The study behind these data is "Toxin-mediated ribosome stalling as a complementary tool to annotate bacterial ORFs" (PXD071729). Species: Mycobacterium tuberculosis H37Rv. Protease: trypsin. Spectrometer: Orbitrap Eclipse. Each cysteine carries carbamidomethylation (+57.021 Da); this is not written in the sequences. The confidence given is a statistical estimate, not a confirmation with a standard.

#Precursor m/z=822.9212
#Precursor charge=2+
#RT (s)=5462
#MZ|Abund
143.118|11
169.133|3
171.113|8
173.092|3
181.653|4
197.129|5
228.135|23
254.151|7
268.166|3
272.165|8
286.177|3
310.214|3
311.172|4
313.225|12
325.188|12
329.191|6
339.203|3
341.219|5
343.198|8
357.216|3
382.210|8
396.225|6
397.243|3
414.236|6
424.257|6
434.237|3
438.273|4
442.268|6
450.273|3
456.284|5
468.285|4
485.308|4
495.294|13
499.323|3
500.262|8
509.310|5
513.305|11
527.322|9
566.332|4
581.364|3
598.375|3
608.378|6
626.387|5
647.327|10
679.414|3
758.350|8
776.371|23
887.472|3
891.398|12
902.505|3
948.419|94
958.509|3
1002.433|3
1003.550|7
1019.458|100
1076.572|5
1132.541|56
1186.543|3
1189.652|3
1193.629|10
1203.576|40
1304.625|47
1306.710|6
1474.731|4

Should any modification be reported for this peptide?
No modifications to list.

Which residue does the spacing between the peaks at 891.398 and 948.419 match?
The distance between the peaks is 57.021, which fits the residue mass of glycine (G), 57.021.

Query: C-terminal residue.
R = arginine.

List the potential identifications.
  AVGLTALAGDEFGNGPR, high, 99%

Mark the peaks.
143.118 → a2+
171.113 → b2+
173.092 → int. TA
228.135 → b3+
268.166 → int. LTA-H2O
286.177 → int. LTA
313.225 → a4+
329.191 → y3+
341.219 → b4+
343.198 → int. GLTA
357.216 → int. TALA
424.257 → b5-H2O+
442.268 → b5+
485.308 → a6+
495.294 → b6-H2O+
500.262 → y5+
513.305 → b6+
608.378 → b7-H2O+
626.387 → b7+
647.327 → y6+
679.414 → b8-H2O+
776.371 → y7+
891.398 → y8+
948.419 → y9+
1002.433 → y10-NH3+
1019.458 → y10+
1132.541 → y11+
1186.543 → y12-NH3+
1203.576 → y12+
1304.625 → y13+
1474.731 → y15+

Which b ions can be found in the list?
b2, b3, b4, b5, b6 and b7.

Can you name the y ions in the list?
y3, y5, y6, y7, y8, y9, y10, y11, y12, y13 and y15.

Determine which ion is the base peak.
The peak at m/z 1019.458 comes from y10+, that is, the last 10 residues (AGDEFGNGPR), charge 1+.